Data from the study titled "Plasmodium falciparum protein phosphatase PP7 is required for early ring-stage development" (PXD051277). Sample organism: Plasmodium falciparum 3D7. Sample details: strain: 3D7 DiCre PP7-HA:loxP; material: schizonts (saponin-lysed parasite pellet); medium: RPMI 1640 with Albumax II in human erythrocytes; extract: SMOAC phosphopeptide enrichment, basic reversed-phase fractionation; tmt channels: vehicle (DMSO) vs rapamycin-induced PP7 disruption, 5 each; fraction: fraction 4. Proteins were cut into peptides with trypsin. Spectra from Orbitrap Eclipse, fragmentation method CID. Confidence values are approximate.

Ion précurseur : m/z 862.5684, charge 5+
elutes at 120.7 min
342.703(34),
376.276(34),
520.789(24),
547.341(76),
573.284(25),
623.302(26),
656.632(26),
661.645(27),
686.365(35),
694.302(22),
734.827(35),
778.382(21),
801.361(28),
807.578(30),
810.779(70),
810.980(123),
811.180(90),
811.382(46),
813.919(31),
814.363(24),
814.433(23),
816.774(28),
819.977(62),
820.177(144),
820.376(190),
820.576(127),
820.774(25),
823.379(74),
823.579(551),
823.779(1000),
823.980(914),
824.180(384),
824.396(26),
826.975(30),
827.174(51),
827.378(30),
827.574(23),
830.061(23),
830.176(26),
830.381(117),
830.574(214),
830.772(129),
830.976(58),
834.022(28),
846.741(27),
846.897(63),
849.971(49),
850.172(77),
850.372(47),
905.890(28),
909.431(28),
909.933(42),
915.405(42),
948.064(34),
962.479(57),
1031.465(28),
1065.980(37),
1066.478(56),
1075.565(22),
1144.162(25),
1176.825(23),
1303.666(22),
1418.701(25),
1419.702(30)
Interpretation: [+229.1629]-NNDIFEILDDHFDEDS[+79.9663]DRPEDM[+15.9949]NS[+79.9663]INEHGNK[+229.1629]
Probability: 90%
Mods: a TMT 6/10/11-plex tag on the N-terminus, phosphorylation on S16, oxidation on M22, phosphorylation on S24 and a TMT 6/10/11-plex tag on K31
Molecular formula: C168[13C]8H266N46[15N]2O72P2S
Mass error: +0.5 ppm
Cleavages seen: 16 of 30
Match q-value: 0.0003
From protein: ATP-dependent RNA helicase DDX60, putative (PF3D7_0903400, Q8I3B4)
Position in protein: 883-913
Neutral mass: 4307.806 Da
Order not fixed by the main ion series: N1-D3, F5-E6, L8-D9, F12-D13, E14-D15, D17-R18, P19-D21, M22-S24, I25-E27, G29-N30
Annotation: y4++ = 342.703 | y1 = 376.276 | y7++ = 520.789 | y3 = 547.341 | b3 = 573.284 | b4 = 686.365 | y15+++ = 694.302 | y10++ = 734.827 | b11++ = 778.382 | b18+++ = 834.022 | b13++ = 909.431 | b13++ isotope = 909.933 | b6 = 962.479 | b15++ = 1031.465 | b16-H3PO4++ = 1065.980 | b16-H3PO4++ isotope = 1066.478 | b7 = 1075.565 | b9 = 1303.666 | b10 = 1418.701 | b10 isotope = 1419.702